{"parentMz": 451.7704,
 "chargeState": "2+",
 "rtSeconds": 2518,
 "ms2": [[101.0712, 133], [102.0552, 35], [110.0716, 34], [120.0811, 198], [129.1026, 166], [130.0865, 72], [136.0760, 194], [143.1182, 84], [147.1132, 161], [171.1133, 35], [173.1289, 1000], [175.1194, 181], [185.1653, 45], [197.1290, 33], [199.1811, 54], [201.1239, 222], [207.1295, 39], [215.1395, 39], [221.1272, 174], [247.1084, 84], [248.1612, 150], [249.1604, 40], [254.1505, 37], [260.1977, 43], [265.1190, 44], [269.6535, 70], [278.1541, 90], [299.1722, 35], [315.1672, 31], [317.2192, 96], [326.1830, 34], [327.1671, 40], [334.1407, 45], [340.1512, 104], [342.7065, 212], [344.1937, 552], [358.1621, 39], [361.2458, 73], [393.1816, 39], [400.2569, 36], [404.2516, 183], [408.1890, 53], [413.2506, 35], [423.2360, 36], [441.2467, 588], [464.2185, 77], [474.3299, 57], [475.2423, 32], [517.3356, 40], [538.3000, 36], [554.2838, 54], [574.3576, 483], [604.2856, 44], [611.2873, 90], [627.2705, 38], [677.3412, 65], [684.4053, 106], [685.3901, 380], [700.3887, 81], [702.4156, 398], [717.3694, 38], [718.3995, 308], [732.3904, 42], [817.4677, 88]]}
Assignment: SLQGISGLK
ID confidence: 99%
Alternative assignments: none in contention
Formula: C39H71N11O13
Backbone bonds with an ion: 7 of 8
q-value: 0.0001
Order not fixed by the main ion series: S1-L2
Peak assignments:
173.1289,a2
574.3576,y6
702.4156,y7
685.3901,y7-NH3
201.1239,b2
342.7065,y7-H2O^2+
404.2516,y4
129.1026,y1-H2O
147.1132,y1
101.0712,Imm-Q
684.4053,y7-H2O
317.2192,y3
143.1182,int. GI-CO
130.0865,y1-NH3
260.1977,y2
517.3356,y5
299.1722,int. LQG
171.1133,int. GI
315.1672,int. GISG

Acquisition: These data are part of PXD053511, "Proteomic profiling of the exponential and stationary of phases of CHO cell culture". Species of origin: Cricetulus griseus. The sample: strain: CHO-K1GS (non-antibody producing); material: cell pellet; medium: CD FortiCHO with 4 mM L-glutamine; treatment: cycloheximide before harvest; dose: 100 µg/ml for 5 min; time: 96 h (exponential phase). Peptides were generated by digestion with trypsin. Which instrument and fragmentation? Orbitrap Eclipse and HCD.